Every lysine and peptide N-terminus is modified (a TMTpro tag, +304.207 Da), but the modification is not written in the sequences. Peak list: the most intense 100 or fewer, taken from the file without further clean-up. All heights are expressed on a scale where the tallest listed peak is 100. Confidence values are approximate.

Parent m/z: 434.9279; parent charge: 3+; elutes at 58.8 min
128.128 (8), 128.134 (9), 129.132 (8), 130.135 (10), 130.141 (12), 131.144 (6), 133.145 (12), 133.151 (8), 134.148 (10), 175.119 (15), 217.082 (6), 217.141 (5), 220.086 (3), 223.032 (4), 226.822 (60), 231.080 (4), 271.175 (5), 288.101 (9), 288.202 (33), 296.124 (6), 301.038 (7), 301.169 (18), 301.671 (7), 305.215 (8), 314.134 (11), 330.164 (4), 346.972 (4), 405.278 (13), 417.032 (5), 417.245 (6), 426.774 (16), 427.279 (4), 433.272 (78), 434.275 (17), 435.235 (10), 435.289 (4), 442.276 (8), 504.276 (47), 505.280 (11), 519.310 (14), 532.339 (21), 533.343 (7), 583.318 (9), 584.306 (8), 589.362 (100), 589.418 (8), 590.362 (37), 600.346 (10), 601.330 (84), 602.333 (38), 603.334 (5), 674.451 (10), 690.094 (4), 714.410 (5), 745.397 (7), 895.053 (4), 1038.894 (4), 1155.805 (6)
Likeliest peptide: QVGIPSELR - confident
PTMs: only the fixed ones; Chemical formula: C51[13C]7H100N14[15N]2O17; Theoretical neutral mass: 1301.7628 Da; Precursor error: -0.7 ppm; Source protein: Small ribosomal subunit protein uS13 (rpsM, Q6MJ33); Position in protein: 36-44; Organism: Bdellovibrio bacteriovorus; Precursor neutral mass: 1301.762 Da
Annotation: y1 175.119, y2 288.202, y3 417.245, y4 504.276, y5 601.330, y5 2+ 301.169, y6 714.410, b1 433.272, b2 532.339, b3 589.362, y2-NH3 271.175, y5-H2O 583.318, y5-NH3 584.306, a1 405.278, internal SE 217.082, internal PSE-H2O 296.124, internal PSE 314.134, internal SEL 330.164, cleaved tag 305.215, tag reporter 128.128, tag reporter 128.134, tag reporter 129.132, tag reporter 130.135, tag reporter 130.141, tag reporter 131.144, tag reporter 133.145, tag reporter 133.151, tag reporter 134.148, y5 2+ isotope 301.671, b1 isotope 434.275, y4 isotope 505.280, b2 isotope 533.343, b3 isotope 590.362, y5 isotope 602.333, y5 2nd isotope 603.334

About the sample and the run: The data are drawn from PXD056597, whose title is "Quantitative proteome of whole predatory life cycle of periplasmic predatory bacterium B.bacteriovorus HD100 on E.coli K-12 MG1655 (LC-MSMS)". Biological source: Bdellovibrio bacteriovorus HD100. Experimental condition: strain: HD100 and K-12 MG1655; material: cell pellet; genotype: wild type; medium: Ca/HEPES buffer. The proteins underwent trypsin digestion. The peptides were measured on Orbitrap Fusion Lumos.